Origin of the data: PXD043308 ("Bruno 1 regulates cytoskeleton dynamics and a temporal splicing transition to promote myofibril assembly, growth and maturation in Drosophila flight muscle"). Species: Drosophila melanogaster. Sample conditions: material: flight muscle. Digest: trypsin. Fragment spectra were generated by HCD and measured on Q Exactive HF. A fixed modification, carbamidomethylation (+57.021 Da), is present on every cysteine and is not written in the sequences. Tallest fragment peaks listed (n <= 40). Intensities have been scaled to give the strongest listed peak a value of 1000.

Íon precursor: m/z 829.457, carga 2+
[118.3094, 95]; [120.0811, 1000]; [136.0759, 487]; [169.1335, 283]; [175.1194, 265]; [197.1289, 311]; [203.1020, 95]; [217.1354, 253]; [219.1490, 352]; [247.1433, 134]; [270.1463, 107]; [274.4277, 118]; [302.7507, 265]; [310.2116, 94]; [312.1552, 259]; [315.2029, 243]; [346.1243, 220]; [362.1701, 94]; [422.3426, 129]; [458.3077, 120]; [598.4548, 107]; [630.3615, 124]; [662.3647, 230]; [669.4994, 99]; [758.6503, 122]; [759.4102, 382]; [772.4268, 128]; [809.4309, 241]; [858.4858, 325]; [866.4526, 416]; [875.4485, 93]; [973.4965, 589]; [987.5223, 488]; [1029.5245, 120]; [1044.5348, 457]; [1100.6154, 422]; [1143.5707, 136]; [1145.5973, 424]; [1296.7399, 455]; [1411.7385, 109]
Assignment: FVDPVLEVWDIIGR
Match confidence: highly likely
Competing matches: n/a
Modifications: none | Molecular formula: C79H120N18O21 | Calculated monoisotopic mass: 1656.8875 Da | Matched intensity: 43% | Bond coverage: 8 of 13 | Observed mass: 1656.899 Da
What each peak is:
mz,ion
175.12,y1
458.31,y4
759.41,y6
858.49,y7
987.52,y8
1100.62,y9
1296.74,y11
1411.74,y12
247.14,b2
362.17,b3
219.15,a2
310.21,internal PVL
312.16,internal VDP
120.08,immonium F